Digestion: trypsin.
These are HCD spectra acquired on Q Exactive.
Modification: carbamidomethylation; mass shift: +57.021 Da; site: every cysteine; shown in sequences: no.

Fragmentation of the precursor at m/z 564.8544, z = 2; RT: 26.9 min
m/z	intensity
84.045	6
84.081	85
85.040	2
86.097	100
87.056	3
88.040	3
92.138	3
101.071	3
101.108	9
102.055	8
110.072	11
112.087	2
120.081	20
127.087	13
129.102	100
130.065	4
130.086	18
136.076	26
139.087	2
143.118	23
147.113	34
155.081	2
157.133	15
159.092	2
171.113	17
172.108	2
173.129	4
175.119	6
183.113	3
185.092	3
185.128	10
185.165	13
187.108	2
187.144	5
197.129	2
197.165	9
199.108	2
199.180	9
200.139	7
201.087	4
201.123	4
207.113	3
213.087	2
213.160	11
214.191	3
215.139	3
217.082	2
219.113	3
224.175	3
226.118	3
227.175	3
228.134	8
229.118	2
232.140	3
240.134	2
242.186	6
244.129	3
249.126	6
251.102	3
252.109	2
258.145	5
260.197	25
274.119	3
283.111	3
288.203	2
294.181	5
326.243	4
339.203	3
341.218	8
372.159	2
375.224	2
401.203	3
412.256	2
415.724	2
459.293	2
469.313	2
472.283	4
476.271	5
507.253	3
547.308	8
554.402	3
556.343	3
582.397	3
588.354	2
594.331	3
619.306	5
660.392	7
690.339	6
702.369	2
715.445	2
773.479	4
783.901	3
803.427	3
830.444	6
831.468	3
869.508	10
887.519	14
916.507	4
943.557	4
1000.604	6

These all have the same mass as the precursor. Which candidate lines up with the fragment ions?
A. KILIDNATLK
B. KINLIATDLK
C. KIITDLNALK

The answer is B.

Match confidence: 99%
Marked peaks: y1 147.113; y2 260.197; y3 375.224; y4 476.271; y5 547.308; y6 660.392; y7 773.479; y8 887.519; y9 1000.604; b2 242.186; b4 469.313; b5 582.397; b8 869.508; y1-H2O 129.102; y1-NH3 130.086; b2-H2O 224.175; b3-NH3 339.203; a1 101.108; a2 214.191; a5 554.402; precursor-NH3(2+) 556.343; internal INL 341.218; internal IATD 401.203; internal NLIA 412.256; imm(K-NH3) 84.081; imm(L/I) 86.097; imm(N) 87.056; imm(D) 88.040